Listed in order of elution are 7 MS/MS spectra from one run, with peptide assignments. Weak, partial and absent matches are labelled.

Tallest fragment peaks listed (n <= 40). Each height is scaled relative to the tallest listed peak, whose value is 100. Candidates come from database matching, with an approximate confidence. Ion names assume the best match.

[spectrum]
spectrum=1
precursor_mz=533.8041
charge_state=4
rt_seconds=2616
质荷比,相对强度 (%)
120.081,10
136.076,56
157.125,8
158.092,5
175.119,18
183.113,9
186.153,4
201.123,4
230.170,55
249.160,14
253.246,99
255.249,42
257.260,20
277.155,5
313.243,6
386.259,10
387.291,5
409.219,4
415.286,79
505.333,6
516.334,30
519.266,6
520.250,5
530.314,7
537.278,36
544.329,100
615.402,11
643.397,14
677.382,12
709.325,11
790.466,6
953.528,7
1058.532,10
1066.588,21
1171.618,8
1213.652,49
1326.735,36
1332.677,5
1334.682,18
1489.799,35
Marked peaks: imm. F at 120.081 | imm. Y at 136.076 | y1-17 at 158.092 | y1 at 175.119 | tag ion at 230.170 | internal YL-28 at 249.160 | internal YL at 277.155 | a2 at 387.291 | y3 at 409.219 | b2 at 415.286 | internal FK(+229.16) at 505.333 | a3 at 516.334 | y4-18 at 519.266 | y4-17 at 520.250 | internal K(+229.16)GD at 530.314 | y4 at 537.278 | b3 at 544.329 | a4 at 615.402 | b4 at 643.397 | internal FK(+229.16)GD at 677.382 | y6 at 709.325 | y7 at 1066.588 | y8 at 1213.652 | y9 at 1326.735 | y10 at 1489.799
Leading candidate: GK(+229.16)EVYLFK(+229.16)GDQYAR
Posterior probability: 99%
Modifications: a TMT 6/10/11-plex tag on K2 and a TMT 6/10/11-plex tag on K8; Molecular formula: C93[13C]8H156N22[15N]2O26

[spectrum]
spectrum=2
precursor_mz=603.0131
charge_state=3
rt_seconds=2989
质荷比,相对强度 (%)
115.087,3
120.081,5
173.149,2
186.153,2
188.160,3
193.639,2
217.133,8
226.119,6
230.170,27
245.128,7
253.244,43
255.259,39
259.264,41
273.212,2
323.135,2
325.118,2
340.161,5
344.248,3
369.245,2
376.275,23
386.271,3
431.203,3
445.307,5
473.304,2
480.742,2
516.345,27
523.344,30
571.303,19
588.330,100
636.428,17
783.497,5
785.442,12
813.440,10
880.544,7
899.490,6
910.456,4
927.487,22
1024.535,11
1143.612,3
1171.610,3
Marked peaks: imm. F at 120.081 | b1^2 at 193.639 | internal PF-28 at 217.133 | internal PQ at 226.119 | tag ion at 230.170 | internal PF at 245.128 | internal PQN at 340.161 | y1 at 376.275 | b1 at 386.271 | a2 at 445.307 | b2 at 473.304 | y2 at 523.344 | b3-17 at 571.303 | b3 at 588.330 | y3 at 636.428 | y4 at 783.497 | a5 at 785.442 | b5 at 813.440 | y5 at 880.544 | a6 at 899.490 | b6-17 at 910.456 | b6 at 927.487 | b7 at 1024.535 | a8 at 1143.612 | b8 at 1171.610
Leading candidate: (+229.16)-RSDPQNPFIFK(+229.16)
Posterior probability: 99%
Modifications: a TMT 6/10/11-plex tag on the N-terminus and a TMT 6/10/11-plex tag on K11; Molecular formula: C78[13C]8H133N19[15N]2O21

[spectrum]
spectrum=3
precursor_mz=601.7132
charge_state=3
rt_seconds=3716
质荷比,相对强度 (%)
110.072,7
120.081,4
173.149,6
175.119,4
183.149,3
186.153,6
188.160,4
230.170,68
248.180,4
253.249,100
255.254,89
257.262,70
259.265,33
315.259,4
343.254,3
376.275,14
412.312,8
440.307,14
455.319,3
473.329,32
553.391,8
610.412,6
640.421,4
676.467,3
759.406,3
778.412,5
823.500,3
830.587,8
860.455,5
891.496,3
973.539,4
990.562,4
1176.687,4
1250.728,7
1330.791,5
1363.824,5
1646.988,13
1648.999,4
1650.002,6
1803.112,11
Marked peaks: tag ion at 230.170 | y1 at 376.275 | a2 at 412.312 | b2 at 440.307 | y2-18 at 455.319 | y2 at 473.329 | b3 at 553.391 | b4 at 610.412 | b5 at 759.406 | y3 at 830.587 | b6 at 860.455 | b7 at 973.539 | y6-17 at 1176.687 | y7 at 1250.728 | b8 at 1330.791 | y8 at 1363.824 | parent at 1803.112
Leading candidate: [+229.1629]-PLLGC[+45.9877]TIK[+229.1629]PK[+229.1629]
Posterior probability: 45%
Lower-ranked matches: [+229.1629]-PILGC[+45.9877]TIK[+229.1629]PK[+229.1629], probability 45%

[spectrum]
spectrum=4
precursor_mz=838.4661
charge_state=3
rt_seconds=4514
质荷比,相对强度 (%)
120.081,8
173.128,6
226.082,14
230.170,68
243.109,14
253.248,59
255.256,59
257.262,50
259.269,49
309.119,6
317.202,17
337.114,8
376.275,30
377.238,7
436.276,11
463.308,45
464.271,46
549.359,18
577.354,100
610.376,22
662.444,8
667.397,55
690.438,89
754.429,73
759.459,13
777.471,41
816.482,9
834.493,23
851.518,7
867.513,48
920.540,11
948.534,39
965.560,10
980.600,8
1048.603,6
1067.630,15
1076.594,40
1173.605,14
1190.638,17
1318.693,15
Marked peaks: imm. F at 120.081 | tag ion at 230.170 | internal NQ at 243.109 | b1 at 317.202 | y1 at 376.275 | a2 at 436.276 | y2 at 463.308 | b2 at 464.271 | a3 at 549.359 | b3 at 577.354 | y3 at 610.376 | a4 at 662.444 | y4 at 667.397 | b4 at 690.438 | y5 at 754.429 | b5-18 at 759.459 | b5 at 777.471 | b6-18 at 816.482 | b6 at 834.493 | y6 at 867.513 | a7 at 920.540 | b7 at 948.534 | y7 at 980.600 | a8 at 1048.603 | y8 at 1067.630 | b8 at 1076.594 | b9-17 at 1173.605 | b9 at 1190.638 | b10 at 1318.693
Leading candidate: (+229.16)-SFLLSGNQNQQSILSGFSK(+229.16)
Posterior probability: 99%
Modifications: a TMT 6/10/11-plex tag on the N-terminus and a TMT 6/10/11-plex tag on K19; Molecular formula: C106[13C]8H183N27[15N]2O34

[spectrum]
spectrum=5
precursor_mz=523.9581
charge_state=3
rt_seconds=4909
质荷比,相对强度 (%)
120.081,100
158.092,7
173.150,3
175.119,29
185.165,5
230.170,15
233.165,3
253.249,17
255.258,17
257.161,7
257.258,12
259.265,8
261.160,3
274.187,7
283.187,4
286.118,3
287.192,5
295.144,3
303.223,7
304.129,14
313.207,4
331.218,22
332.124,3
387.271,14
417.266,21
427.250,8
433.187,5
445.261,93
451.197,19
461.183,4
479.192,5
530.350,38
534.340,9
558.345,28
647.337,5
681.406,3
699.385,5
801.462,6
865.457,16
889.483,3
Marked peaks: imm. F at 120.081 | y1-17 at 158.092 | y1 at 175.119 | tag ion at 230.170 | internal IF-28 at 233.165 | y2-17 at 257.161 | internal IF at 261.160 | y2 at 274.187 | internal FF at 295.144 | a1 at 303.223 | b1 at 331.218 | internal FSN(-17.03) at 332.124 | y3 at 387.271 | a2 at 417.266 | b2-18 at 427.250 | b2 at 445.261 | internal FSN(-17.03)F at 479.192 | a3 at 530.350 | y4 at 534.340 | b3 at 558.345 | y5 at 681.406 | y7 at 865.457
Leading candidate: (+229.16)-TNIFSN(-17.03)FFLVR
Posterior probability: 75%
Lower-ranked matches: other, probability 25%

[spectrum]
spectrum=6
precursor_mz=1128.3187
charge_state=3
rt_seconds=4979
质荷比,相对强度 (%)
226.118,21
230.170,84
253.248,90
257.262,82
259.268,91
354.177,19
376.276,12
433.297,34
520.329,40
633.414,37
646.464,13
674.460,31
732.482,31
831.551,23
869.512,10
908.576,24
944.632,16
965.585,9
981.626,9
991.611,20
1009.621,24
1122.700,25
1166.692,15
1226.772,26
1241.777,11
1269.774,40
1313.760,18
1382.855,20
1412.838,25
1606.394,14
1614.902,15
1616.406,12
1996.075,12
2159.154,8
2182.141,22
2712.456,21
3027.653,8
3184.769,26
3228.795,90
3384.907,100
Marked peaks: tag ion at 230.170 | y1 at 376.276 | y2 at 433.297 | y3 at 520.329 | y4 at 633.414 | a2 at 646.464 | b2 at 674.460 | y5 at 732.482 | y6 at 831.551 | y7 at 944.632
Leading candidate: [+229.1629]-SK[+229.1629]PRTLFLPQC[+45.9877]TDADFILVVLSGK[+229.1629] via the M+1 peak
Posterior probability: 90%

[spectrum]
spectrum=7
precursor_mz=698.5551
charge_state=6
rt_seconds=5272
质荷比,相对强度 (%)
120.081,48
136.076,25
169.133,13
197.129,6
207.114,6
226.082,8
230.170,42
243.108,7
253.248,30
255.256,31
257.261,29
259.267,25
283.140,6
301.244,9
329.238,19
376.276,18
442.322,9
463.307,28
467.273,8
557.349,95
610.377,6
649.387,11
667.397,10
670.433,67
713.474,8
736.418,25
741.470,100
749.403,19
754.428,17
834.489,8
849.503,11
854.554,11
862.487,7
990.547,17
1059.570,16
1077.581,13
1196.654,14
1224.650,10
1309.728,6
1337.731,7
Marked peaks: imm. F at 120.081 | imm. Y at 136.076 | internal PV-28 at 169.133 | internal PV at 197.129 | tag ion at 230.170 | internal NQ at 243.108 | internal PGQ at 283.140 | a1 at 301.244 | b1 at 329.238 | y1 at 376.276 | b2 at 442.322 | y2 at 463.307 | internal PVNR at 467.273 | b3 at 557.349 | y3 at 610.377 | y4-18 at 649.387 | y4 at 667.397 | b4 at 670.433 | a5 at 713.474 | y5 at 736.418 | b5 at 741.470 | y6 at 849.503 | b6 at 854.554
Leading candidate: (+229.16)-VLDLAIPVNRPGQLQSFLLSGNQNQQNYLS(-18.01)GFSK(+229.16)
Posterior probability: 20%
Lower-ranked matches: (+229.16)-VLDLAIPVNRPGQLQS(-18.01)FLLSGNQNQQNYLSGFSK(+229.16), probability 5%; (+229.16)-VLDLAIPVNRPGQLQSFLLS(-18.01)GNQNQQNYLSGFSK(+229.16), probability 5%; other, probability 70%

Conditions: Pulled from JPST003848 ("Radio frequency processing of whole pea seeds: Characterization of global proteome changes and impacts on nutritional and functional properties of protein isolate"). The material is from Lathyrus oleraceus subsp. oleraceus. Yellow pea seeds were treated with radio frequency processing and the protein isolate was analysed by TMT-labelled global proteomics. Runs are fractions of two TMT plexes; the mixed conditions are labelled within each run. Sample details: material: seed protein isolate. The protein sample was treated with trypsin for digestion. Instrument of acquisition: Q Exactive.